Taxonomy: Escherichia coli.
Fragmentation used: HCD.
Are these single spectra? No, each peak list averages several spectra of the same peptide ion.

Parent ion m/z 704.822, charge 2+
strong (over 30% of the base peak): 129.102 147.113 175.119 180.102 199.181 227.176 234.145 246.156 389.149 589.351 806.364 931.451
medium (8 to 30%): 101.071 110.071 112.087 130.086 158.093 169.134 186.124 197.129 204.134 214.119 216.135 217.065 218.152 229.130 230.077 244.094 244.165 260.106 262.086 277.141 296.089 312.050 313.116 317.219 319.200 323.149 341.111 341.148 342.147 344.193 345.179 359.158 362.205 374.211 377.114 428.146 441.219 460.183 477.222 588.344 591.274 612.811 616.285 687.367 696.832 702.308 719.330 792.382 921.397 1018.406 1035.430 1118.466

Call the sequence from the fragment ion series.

A neutral mass of 1407.629 Da follows from the precursor at m/z 704.822 with charge 2+.

The y ions, taken from the C-terminus, build up from water plus a proton (19.018):
y1 147.113: +128.095 = K
y2 234.145: +87.032 = S
y3 362.205: +128.060 = Q
y5 591.274: +229.069 = perhaps D + N (order unknown)
y6 719.330: +128.056 = Q
y7 806.364: +87.034 = S
y8 921.397: +115.033 = D
y9 1035.430: +114.033 = N
From: last y ion; to: whole peptide (MH+); difference: 373.21 = an unresolved gap

From the N-terminus, the b series, with one proton (1.007) as its origin:
b2 227.176: +226.169 = possibly L/I + L/I
b3 374.211: +147.035 = M(+15.99)

Sequence with mass gaps: [gap 226.169]M[+15.9949]NDSQ[gap 229.069]QSK.

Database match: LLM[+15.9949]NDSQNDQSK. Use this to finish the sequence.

- LL: calculated 226.168, observed 226.169
- ND: calculated 229.070, observed 229.069
Calculated mass 1407.630 Da; observed 1407.629 Da.

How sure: confident, 99%
Fragment matches: immonium Q at 101.071; y1-H2O at 129.102; y1-NH3 at 130.086; y1 at 147.113; a2 at 199.181; y2-H2O at 216.135; b2 at 227.176; y2 at 234.145; y3-H2O at 344.193; y3-NH3 at 345.179; y3 at 362.205; b3 at 374.211; int M[+15.9949]ND at 377.114; y5 at 591.274; y6-NH3 at 702.308; y6 at 719.330; y7 at 806.364; y8 at 921.397; y9-NH3 at 1018.406; y9 at 1035.430; y10-CH4SO at 1118.466